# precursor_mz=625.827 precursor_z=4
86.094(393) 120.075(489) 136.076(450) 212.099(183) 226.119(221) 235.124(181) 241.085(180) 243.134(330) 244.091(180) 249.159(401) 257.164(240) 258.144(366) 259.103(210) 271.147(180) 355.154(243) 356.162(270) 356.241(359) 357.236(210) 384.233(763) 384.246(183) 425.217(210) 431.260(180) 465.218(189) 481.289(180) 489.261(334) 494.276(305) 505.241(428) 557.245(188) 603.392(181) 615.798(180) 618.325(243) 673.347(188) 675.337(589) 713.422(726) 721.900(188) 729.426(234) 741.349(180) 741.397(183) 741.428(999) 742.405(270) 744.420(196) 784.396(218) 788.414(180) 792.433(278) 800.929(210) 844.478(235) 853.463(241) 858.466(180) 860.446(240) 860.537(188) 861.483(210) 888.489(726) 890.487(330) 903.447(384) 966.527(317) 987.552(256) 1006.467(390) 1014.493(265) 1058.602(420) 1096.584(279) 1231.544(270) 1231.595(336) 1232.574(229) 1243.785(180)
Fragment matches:
86.094	L/I immonium
136.076	Y immonium
258.144	y2-NH3
271.147	b2
356.241	a3
384.233	b3
481.289	b4
494.276	b8(2+)
505.241	internal PPYF
741.397	b6
888.489	b7
987.552	b8
Leading candidate: RNIPPYFVALVPQEEELDDQK
How sure: 90%
Other candidates: -
Modified residues: none
Chemical formula: C113H174N28O36
Theoretical neutral mass: 2499.2646 Da
Matched intensity: 24%
Bond coverage: 6 of 20
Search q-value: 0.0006
Organism: Homo sapiens

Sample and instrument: Organism: Homo sapiens. Sample details: strain: 414C2 induced pluripotent stem cell line; material: cells. enzyme=trypsin. Spectra were acquired on TripleTOF 5600.